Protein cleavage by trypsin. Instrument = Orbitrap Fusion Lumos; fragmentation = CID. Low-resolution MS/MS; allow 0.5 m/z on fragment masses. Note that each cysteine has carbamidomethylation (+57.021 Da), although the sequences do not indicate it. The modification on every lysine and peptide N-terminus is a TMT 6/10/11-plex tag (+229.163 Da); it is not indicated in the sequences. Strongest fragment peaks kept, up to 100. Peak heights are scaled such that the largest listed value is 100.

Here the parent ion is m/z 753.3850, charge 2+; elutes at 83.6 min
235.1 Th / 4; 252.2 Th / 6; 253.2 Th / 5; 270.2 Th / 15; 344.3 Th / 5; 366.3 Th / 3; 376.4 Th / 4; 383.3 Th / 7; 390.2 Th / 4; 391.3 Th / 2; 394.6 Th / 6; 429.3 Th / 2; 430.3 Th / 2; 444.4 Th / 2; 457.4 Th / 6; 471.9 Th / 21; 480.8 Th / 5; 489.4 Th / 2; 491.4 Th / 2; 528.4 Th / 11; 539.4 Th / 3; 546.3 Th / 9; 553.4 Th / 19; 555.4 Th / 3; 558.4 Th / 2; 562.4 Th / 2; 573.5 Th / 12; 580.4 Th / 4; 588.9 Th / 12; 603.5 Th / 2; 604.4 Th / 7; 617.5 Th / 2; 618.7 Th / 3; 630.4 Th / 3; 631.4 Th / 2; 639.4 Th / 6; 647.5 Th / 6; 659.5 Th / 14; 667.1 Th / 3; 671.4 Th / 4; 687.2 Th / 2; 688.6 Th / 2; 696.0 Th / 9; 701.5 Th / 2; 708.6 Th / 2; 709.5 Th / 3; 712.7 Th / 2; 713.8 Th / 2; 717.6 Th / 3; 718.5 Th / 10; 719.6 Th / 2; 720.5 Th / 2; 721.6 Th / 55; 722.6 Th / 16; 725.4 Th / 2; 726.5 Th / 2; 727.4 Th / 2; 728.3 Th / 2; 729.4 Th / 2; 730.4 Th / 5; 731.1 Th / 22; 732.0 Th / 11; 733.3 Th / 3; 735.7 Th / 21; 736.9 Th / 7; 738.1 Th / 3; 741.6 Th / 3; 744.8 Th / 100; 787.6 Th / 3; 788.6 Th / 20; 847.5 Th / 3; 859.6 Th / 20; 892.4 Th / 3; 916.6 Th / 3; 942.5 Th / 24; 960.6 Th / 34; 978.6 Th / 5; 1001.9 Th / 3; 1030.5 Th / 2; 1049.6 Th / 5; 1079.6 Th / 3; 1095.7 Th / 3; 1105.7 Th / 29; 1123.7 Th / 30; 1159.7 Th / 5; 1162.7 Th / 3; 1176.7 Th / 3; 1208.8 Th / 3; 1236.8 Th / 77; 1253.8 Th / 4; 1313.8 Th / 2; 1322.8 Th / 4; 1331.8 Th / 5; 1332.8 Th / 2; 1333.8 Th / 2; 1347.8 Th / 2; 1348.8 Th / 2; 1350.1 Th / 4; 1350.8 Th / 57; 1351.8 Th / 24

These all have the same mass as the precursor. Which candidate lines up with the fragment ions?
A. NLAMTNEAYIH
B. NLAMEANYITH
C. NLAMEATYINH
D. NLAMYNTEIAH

C

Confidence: 0.99
Fragment annotation: 252.2 y2-H2O | 270.2 y2 | 344.3 b1 | 366.3 y3-NH3 | 383.3 y3 | 429.3 a2 | 457.4 b2 | 528.4 b3 | 546.3 y4 | 630.4 y5-NH3 | 647.5 y5 | 659.5 b4 | 718.5 y6 | 719.6 y6 iso1 | 744.8 precursor-H2O++ | 788.6 b5 | 847.5 y7 | 859.6 b6 | 942.5 b7-H2O | 960.6 b7 | 978.6 y8 | 1049.6 y9 | 1095.7 a8 | 1105.7 b8-H2O | 1123.7 b8 | 1162.7 y10 | 1208.8 a9 | 1236.8 b9 | 1322.8 a10 | 1333.8 b10-NH3 | 1350.8 b10 | 1351.8 b10 iso1